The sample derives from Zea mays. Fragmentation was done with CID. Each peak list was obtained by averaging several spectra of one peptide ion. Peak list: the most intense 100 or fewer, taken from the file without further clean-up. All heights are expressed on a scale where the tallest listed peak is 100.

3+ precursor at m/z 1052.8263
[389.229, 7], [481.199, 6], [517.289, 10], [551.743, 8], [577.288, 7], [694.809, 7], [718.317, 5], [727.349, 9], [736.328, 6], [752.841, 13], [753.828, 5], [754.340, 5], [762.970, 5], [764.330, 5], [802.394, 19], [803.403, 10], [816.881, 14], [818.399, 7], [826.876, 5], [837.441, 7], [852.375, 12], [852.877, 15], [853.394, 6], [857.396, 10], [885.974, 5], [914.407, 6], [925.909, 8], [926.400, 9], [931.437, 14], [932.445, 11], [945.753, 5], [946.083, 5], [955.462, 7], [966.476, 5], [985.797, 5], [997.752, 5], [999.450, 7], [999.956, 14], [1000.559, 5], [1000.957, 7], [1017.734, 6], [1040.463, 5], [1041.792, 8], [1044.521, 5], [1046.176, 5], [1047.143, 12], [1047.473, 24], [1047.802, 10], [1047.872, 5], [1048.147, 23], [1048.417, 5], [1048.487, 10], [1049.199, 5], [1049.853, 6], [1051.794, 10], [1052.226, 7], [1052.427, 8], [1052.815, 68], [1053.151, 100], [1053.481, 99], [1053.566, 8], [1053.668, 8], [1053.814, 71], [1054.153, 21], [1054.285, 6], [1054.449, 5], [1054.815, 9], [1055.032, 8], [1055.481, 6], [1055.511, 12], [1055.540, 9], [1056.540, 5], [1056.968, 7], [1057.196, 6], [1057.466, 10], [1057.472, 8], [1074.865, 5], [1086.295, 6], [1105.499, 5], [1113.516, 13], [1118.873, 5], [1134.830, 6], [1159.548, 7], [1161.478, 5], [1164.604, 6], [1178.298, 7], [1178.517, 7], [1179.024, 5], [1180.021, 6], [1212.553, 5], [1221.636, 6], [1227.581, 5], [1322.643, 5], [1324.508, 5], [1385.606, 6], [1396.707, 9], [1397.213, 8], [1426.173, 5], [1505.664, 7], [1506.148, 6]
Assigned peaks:
  389.229 y3
  517.289 y4
  802.394 y7
  931.437 y8
  1044.521 y9
  1159.548 y10
  826.876 y14++
  955.462 y17++
  727.349 b7
  752.841 b14++
  816.881 b15++
  852.375 b16++
  925.909 b17++
  999.450 b18++
  1056.968 b19++
  1113.516 b20++
  1505.664 b27++
  914.407 y8-NH3
  718.317 y12-H2O++
  753.828 y13-H2O++
  754.340 y13-NH3++
  818.399 y14-NH3++
  853.394 y15-H2O++
  1048.417 b19-NH3++
  1047.143 parent-NH3+++
  1052.815 parent+++
  481.199 internal-AFFD
  803.403 y7 13C
  852.877 b16++ 13C
  926.400 b17++ 13C
  932.445 y8 13C
  999.956 b18++ 13C
  1047.473 parent-NH3+++ 13C
  1047.802 parent-NH3+++ 13C2
  1048.147 parent-NH3+++ 13C3
  1053.151 parent+++ 13C
  1053.481 parent+++ 13C2
  1053.814 parent+++ 13C3
  1057.466 b19++ 13C
  1057.472 b19++ 13C
  1506.148 b27++ 13C
Top hit: DKGLEPSEFEDSVAQAFFDLENGNQELK (prob. 99%)
Modified residues: none | Theoretical neutral mass: 3155.4571 Da | Explained intensity: 64%